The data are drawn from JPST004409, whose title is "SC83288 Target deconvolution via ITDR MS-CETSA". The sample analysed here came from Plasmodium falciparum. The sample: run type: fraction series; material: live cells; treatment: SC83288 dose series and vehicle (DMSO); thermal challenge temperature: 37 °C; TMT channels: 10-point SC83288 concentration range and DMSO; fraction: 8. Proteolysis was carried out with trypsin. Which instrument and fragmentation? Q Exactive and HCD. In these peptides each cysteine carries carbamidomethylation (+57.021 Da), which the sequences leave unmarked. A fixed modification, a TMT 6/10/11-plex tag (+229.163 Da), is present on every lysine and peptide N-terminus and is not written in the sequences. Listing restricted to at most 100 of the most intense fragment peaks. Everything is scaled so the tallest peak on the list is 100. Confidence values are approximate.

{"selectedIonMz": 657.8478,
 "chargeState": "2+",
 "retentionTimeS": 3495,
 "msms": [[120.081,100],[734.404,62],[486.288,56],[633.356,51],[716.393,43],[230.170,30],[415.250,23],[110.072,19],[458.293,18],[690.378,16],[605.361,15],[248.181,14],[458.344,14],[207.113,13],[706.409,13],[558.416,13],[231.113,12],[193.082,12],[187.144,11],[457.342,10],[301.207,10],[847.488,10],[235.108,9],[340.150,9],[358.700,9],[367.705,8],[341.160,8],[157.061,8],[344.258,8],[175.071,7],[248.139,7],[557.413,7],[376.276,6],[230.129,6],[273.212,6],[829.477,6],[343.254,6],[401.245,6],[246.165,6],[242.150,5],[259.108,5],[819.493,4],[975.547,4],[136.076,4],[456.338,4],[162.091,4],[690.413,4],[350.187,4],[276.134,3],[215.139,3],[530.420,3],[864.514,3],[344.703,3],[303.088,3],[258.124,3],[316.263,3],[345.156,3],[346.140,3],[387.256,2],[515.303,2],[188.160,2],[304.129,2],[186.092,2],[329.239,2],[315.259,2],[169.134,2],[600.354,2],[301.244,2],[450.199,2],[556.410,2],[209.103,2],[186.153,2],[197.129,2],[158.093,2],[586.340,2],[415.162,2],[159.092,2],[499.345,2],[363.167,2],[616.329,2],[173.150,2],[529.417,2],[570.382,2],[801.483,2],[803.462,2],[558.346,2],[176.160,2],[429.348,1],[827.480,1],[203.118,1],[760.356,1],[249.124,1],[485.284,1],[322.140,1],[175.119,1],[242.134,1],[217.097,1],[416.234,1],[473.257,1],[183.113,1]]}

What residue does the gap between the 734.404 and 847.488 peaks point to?
Spacing 113.084 -> leucine or isoleucine (L/I), residue mass 113.084.

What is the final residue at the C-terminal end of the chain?
Serine (S).

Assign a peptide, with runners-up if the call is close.
ANAFTIQFSS
How sure: very strong
Competing matches: none

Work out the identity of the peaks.
193.082 y2+, 340.150 y3+, 301.207 b1+, 415.250 b2+, 486.288 b3+, 633.356 b4+, 734.404 b5+, 847.488 b6+, 975.547 b7+, 175.071 y2-H2O+, 322.140 y3-H2O+, 450.199 y4-H2O+, 616.329 b4-NH3+, 716.393 b5-H2O+, 829.477 b6-H2O+, 273.212 a1+, 387.256 a2+, 458.293 a3+, 605.361 a4+, 706.409 a5+, 819.493 a6+, 187.144 internal-TI-CO, 197.129 internal-TI-H2O, 207.113 internal-FS-CO, 215.139 internal-TI, 217.097 internal-FS-H2O, 231.113 internal-FT-H2O, 235.108 internal-FS, 242.150 internal-IQ, 248.139 internal-QF-CO, 249.124 internal-FT, 276.134 internal-QF, 345.156 internal-QFS-H2O, 363.167 internal-QFS, 120.081 F immonium, 230.170 tag ion